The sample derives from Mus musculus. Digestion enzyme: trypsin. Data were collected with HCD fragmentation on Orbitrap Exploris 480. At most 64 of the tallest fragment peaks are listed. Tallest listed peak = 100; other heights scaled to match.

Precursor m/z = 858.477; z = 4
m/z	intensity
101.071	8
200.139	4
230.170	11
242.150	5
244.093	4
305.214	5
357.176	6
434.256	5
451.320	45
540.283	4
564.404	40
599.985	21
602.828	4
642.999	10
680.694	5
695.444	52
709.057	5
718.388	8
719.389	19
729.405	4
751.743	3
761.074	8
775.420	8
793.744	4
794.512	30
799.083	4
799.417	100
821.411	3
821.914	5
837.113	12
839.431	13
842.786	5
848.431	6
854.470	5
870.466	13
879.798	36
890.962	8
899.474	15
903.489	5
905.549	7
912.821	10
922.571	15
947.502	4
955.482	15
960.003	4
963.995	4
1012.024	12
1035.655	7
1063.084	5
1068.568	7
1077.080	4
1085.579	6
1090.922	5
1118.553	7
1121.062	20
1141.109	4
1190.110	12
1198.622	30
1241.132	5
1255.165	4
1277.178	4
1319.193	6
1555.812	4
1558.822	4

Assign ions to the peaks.
451.320: y1 +K(+304.21) | 564.404: y2 +L | 695.444: y3 +M | 794.512: y4 +V | 922.571: y5 +Q | 1035.655: y6 +I | 434.256: b1 +(+304.21)-E | 719.389: b4 +VAD | 848.431: b5 +E | 947.502: b6 +V | 602.828: b8^2 +TR | 729.405: b10^2 +PR | 899.474: b14^2 | 599.985: b14^3 | 963.995: b15^2 +E | 642.999: b15^3 | 680.694: b16^3 +L | 1077.080: b17^2 +L | 718.388: b17^3 | 1141.109: b18^2 +Q | 761.074: b18^3 | 1198.622: b19^2 +D | 799.417: b19^3 | 1255.165: b20^2 +I | 837.113: b20^3 | 1319.193: b21^2 +Q | 879.798: b21^3 | 912.821: b22^3 +V | 905.549: y5-NH3 | 890.962: b14-NH3^2 | 955.482: b15-NH3^2 | 1012.024: b16-NH3^2 | 1068.568: b17-NH3^2 | 1190.110: b19-NH3^2 | 242.150: internal LQ | 244.093: internal QD | 357.176: internal LQD | 101.071: immonium Q | 305.214: cleaved tag

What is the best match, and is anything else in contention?
1) (+304.21)-EVADEVTRPRPAGDELLQDIQVMLK(+304.21)	99%

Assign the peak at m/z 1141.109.
The peak at m/z 1141.109 is b18^2: the first 18 residues (EVADEVTRPRPAGDELLQ), charge 2+.

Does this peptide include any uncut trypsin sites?
Missed sites: 0.